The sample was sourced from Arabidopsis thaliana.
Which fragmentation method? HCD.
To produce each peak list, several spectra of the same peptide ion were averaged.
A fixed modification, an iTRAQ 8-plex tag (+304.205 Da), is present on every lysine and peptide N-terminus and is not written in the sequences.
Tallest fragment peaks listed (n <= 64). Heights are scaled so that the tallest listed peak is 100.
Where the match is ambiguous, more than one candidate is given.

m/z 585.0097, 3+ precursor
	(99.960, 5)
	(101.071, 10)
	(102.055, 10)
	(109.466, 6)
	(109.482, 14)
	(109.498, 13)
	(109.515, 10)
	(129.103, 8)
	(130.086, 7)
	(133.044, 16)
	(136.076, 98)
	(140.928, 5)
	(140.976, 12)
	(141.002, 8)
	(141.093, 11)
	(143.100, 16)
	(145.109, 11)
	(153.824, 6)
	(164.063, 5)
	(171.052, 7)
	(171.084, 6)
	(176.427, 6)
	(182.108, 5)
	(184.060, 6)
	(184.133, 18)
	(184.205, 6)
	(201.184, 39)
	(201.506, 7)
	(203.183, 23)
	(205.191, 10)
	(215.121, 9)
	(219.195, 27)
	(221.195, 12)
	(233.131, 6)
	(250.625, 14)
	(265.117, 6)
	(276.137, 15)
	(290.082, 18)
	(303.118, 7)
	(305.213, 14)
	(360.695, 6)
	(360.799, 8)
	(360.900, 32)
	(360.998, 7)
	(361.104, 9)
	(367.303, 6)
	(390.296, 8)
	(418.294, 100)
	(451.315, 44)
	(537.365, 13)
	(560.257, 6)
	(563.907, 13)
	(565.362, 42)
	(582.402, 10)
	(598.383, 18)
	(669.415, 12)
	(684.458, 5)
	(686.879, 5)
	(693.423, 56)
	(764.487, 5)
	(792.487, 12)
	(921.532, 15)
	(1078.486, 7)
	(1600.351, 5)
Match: LFQVEYAFK (0.99)
Calculated monoisotopic mass: 1752.0072 Da
Share of listed intensity explained: 48%
Residues the ladder does not order: none
Assigned peaks:
	(99.960, 5) [unassigned]
	(101.071, 10) [imm(Q)]
	(102.055, 10) [imm(E)]
	(109.466, 6) [unassigned]
	(109.482, 14) [unassigned]
	(109.498, 13) [unassigned]
	(109.515, 10) [unassigned]
	(129.103, 8) [unassigned]
	(130.086, 7) [unassigned]
	(133.044, 16) [unassigned]
	(136.076, 98) [imm(Y)]
	(140.928, 5) [unassigned]
	(140.976, 12) [unassigned]
	(141.002, 8) [unassigned]
	(141.093, 11) [unassigned]
	(143.100, 16) [unassigned]
	(145.109, 11) [unassigned]
	(153.824, 6) [unassigned]
	(164.063, 5) [unassigned]
	(171.052, 7) [unassigned]
	(171.084, 6) [unassigned]
	(176.427, 6) [unassigned]
	(182.108, 5) [unassigned]
	(184.060, 6) [unassigned]
	(184.133, 18) [unassigned]
	(184.205, 6) [unassigned]
	(201.184, 39) [unassigned]
	(201.506, 7) [unassigned]
	(203.183, 23) [unassigned]
	(205.191, 10) [unassigned]
	(215.121, 9) [unassigned]
	(219.195, 27) [unassigned]
	(221.195, 12) [unassigned]
	(233.131, 6) [unassigned]
	(250.625, 14) [unassigned]
	(265.117, 6) [unassigned]
	(276.137, 15) [internal FQ]
	(290.082, 18) [unassigned]
	(303.118, 7) [unassigned]
	(305.213, 14) [whole tag]
	(360.695, 6) [unassigned]
	(360.799, 8) [unassigned]
	(360.900, 32) [unassigned]
	(360.998, 7) [unassigned]
	(361.104, 9) [unassigned]
	(367.303, 6) [unassigned]
	(390.296, 8) [a1+]
	(418.294, 100) [b1+]
	(451.315, 44) [y1+]
	(537.365, 13) [a2+]
	(560.257, 6) [unassigned]
	(563.907, 13) [unassigned]
	(565.362, 42) [b2+]
	(582.402, 10) [unassigned]
	(598.383, 18) [y2+]
	(669.415, 12) [y3+]
	(684.458, 5) [unassigned]
	(686.879, 5) [unassigned]
	(693.423, 56) [b3+]
	(764.487, 5) [a4+]
	(792.487, 12) [b4+]
	(921.532, 15) [b5+]
	(1078.486, 7) [unassigned]
	(1600.351, 5) [unassigned]